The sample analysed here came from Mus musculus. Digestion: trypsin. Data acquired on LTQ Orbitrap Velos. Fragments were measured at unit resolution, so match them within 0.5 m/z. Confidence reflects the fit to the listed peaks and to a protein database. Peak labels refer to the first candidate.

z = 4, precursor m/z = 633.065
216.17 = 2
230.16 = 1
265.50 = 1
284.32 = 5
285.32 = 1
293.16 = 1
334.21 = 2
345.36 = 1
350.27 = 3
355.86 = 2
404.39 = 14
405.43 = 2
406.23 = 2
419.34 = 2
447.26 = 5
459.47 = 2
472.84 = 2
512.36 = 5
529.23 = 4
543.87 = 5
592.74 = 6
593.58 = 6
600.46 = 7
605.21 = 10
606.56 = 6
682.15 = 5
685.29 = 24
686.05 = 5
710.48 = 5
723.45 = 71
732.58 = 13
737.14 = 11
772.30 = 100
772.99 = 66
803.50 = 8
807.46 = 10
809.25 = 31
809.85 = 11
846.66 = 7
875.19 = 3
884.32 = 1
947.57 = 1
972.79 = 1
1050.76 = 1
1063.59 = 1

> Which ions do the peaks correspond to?
  710.48 y6
  807.46 y7 +P
  404.39 y7^2+
  472.84 y8^2+ +H
  543.87 y15^3+
  685.29 y18^3+ +YNF
  723.45 y19^3+ +N
  772.30 y20^3+ +F
  216.17 b2 +NT
  737.14 y14^2+ or b13^2+

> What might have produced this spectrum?
NTFNYNFRPSSSGLHPPNQVPR
Estimated confidence: 99%

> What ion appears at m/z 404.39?
The peak at m/z 404.39 comes from y7^2+, that is, the last 7 residues (PPNQVPR), charge 2+.

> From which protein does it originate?
Vinexin (Sorbs3, Q9R1Z8), residues 265 to 286.

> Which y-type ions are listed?
y6, y7, y8, y15, y18, y19 and y20.